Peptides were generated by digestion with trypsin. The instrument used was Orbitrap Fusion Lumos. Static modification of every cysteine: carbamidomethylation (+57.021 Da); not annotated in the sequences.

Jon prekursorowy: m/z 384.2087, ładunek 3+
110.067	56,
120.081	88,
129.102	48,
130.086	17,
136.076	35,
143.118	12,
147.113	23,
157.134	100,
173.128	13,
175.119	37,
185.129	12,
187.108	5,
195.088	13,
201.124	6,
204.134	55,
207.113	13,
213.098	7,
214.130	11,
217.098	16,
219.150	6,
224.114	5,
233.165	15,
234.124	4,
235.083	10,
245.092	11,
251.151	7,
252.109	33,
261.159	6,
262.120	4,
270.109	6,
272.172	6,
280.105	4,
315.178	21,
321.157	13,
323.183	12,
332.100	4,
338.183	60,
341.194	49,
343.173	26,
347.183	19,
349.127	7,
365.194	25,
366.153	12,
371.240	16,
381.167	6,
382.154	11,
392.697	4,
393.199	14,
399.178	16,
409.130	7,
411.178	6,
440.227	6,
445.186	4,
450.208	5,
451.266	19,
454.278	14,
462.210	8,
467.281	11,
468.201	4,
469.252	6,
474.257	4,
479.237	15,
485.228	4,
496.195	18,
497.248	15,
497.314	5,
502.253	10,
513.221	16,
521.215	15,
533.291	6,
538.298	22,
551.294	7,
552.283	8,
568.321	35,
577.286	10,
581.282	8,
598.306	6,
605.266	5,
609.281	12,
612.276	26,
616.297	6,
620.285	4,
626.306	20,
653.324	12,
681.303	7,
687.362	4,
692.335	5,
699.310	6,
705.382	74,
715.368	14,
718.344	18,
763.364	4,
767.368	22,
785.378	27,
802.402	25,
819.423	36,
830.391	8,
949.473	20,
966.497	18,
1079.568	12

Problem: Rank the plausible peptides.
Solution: ALFNHNIHGK
ID confidence: 99%

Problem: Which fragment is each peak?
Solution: 120.081 [Imm-F] | 129.102 [y1-H2O] | 130.086 [y1-NH3] | 147.113 [y1] | 157.134 [a2] | 185.129 [b2] | 187.108 [y2-NH3] | 204.134 [y2] | 323.183 [y3-H2O] | 341.194 [y3] | 365.194 [internal HNI] | 366.153 [internal NHN] | 399.178 [internal FNH] | 454.278 [y4] | 479.237 [internal NHNI] | 502.253 [internal HNIH] | 513.221 [internal FNHN] | 551.294 [y5-NH3] | 568.321 [y5] | 705.382 [y6] | 802.402 [y7-NH3] | 819.423 [y7] | 949.473 [y8-NH3] | 966.497 [y8] | 1079.568 [y9]

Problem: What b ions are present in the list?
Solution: b2.

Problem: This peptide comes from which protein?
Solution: Cytosol aminopeptidase (g.22071, A0A1B6F9Z0, Cuerna arida), residues 77 to 86 (not unique: other genes encoding it, 1).

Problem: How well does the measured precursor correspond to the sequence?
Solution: Compared with the calculated m/z (384.2087), the error amounts to 0.0 ppm.